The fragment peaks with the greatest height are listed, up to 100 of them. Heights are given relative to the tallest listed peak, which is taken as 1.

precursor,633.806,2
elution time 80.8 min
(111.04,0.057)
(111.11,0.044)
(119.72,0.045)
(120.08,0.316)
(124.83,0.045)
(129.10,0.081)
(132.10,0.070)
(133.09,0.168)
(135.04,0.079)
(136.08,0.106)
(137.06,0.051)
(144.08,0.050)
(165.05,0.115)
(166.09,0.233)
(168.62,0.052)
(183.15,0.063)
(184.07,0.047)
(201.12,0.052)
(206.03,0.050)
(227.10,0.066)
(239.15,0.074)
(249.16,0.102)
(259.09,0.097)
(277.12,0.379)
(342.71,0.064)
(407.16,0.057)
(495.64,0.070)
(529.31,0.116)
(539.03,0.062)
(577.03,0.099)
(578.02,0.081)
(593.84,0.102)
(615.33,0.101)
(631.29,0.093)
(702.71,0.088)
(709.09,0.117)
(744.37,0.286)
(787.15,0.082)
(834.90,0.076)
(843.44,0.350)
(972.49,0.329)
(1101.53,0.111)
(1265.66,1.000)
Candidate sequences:
1) KQNEMIVEEF 99%
PTMs: none; Chemical formula: C55H87N13O19S; Intensity explained: 38%; Bond coverage: 5 of 9; Protein match: Uveal autoantigen with coiled-coil domains and ankyrin repeats (UACA, Q9BZF9); Protein's organism: Homo sapiens; Measured neutral mass: 1265.597 Da
Explained peaks:
120.08: F immonium
166.09: y1
239.15: b2-H2O
277.12: y2-H2O
631.29: b5
744.37: b6
843.44: b7
972.49: b8
1101.53: b9

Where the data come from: The sample originates from Homo sapiens. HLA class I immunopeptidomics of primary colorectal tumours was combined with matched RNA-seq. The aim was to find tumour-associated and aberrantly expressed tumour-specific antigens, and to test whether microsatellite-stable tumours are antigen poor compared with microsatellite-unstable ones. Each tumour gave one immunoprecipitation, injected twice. The sample: material: primary tumor tissue (colon); clinical group: mucinous adenocarcinoma; extract: HLA class I peptides (W6/32 immunoprecipitation). No protease digestion was performed before the peptides were measured. Tandem mass spectra were obtained on Orbitrap Ascend.